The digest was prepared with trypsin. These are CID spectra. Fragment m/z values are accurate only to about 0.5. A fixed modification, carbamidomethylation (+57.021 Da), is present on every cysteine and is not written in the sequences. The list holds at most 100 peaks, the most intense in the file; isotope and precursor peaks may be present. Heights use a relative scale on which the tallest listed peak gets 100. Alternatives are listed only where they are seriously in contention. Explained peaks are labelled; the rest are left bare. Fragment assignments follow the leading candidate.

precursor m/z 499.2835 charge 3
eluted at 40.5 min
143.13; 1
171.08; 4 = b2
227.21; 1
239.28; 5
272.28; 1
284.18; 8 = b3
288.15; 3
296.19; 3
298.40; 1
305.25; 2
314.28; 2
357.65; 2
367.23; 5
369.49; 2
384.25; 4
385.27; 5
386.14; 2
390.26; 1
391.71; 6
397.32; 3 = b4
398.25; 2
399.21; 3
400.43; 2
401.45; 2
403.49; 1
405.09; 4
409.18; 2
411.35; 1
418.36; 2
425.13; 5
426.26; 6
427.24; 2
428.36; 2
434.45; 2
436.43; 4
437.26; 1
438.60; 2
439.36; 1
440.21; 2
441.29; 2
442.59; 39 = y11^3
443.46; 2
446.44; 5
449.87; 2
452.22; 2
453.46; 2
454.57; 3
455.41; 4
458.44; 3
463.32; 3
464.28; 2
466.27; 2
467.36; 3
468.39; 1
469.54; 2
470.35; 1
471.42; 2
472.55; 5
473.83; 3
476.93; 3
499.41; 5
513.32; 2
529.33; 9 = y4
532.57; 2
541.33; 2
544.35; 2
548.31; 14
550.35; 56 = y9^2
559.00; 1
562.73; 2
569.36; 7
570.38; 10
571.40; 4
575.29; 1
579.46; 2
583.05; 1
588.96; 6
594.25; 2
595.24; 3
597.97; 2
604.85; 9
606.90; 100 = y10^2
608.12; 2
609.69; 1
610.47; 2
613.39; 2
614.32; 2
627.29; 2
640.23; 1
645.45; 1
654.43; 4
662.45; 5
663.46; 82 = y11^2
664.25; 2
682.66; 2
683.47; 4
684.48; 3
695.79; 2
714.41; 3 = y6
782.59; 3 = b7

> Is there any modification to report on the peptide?
Nope.

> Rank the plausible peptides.
GLILFTHGKPQER, probability 0.98

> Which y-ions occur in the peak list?
y4, y6, y9, y10 and y11.

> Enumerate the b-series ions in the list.
b2, b3, b4 and b7.

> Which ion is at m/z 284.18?
The ion at m/z 284.18 is b3, corresponding to the first 3 residues (GLI), charge 1+.